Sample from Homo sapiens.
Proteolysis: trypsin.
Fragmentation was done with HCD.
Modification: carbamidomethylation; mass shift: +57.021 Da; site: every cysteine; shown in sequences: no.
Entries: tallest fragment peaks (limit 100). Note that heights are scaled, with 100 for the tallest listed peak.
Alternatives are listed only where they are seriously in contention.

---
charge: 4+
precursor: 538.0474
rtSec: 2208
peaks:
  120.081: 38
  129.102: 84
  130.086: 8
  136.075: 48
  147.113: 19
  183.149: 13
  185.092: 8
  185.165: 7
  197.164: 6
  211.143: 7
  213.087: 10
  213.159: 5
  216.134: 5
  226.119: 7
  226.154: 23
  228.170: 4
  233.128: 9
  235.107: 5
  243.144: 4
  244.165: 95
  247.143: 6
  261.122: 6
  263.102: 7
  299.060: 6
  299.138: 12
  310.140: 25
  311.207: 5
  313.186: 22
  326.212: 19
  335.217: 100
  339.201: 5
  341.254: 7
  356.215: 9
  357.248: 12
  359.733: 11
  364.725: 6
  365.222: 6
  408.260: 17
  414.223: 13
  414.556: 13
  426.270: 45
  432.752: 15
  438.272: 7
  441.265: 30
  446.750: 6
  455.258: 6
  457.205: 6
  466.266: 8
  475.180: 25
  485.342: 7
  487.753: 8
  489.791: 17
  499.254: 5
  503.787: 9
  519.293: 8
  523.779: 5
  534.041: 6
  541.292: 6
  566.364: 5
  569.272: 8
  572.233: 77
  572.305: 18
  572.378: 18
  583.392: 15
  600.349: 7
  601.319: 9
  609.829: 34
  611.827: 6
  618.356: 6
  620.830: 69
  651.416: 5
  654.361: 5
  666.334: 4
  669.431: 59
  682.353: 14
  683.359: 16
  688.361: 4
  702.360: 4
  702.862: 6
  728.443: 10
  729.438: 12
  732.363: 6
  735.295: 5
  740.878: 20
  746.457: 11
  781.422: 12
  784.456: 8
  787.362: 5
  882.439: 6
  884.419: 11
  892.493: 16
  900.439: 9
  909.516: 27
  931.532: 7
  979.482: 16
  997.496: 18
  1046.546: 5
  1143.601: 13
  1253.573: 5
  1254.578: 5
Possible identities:
* KVLNKYYPPDFDPSKIPK [very high, 99%]
Mods: none
Elemental formula: C103H157N23O27
Monoisotopic mass: 2148.1619 Da
Mass error: -0.7 ppm
Share of listed intensity explained: 79%
Measured neutral mass: 2148.160 Da
Fragment annotation: {"y6^2": 335.217, "y2": 244.165, "y1-18": 129.102, "int PPDFD": 572.233, "y11^2": 620.830, "y6": 669.431, "imm(Y)": 136.075, "int PSKI": 426.270, "imm(F)": 120.081, "b10^2": 609.829, "b7": 909.516, "int PDFD": 475.180, "int PPD": 310.140, "y2-18": 226.154, "int PSK": 313.186, "b12^2": 740.878, "y6-18^2": 326.212, "y1": 147.113, "y10^2": 572.305, "y5": 572.378, "b7-17": 892.493, "b11^2": 683.359, "b5": 583.392, "y11^3 iso1": 414.556, "y11^3": 414.223, "y10": 1143.601, "y3": 357.248, "b6": 746.457, "int PD": 213.087, "b6-18": 728.443, "b10-17^2": 601.319, "b8^2": 503.787, "int YP-28": 233.128, "y7": 784.456, "int NKYY": 569.272, "int LNKY": 519.293, "y8^2": 466.266, "int PS": 185.092, "y1-17": 130.086, "y8": 931.532, "b4-17": 438.272, "int DF": 263.102, "int VL-28": 185.165, "b2-17": 211.143, "b3": 341.254, "y4": 485.342, "b7-17^2": 446.750, "b7^2": 455.258, "int YP": 261.122, "b12-17^2": 732.363, "y12^2 iso1": 702.862, "y11-18^2": 611.827, "int PPDF": 457.205, "b6-17^2": 365.222, "b6-18^2": 364.725, "y9^2": 523.779, "int SK": 216.134, "int DF-28": 235.107, "y9": 1046.546, "int VL": 213.159, "b5-17": 566.364, "y6-18": 651.416, "b2": 228.170, "int NK": 243.144, "y12^2": 702.360}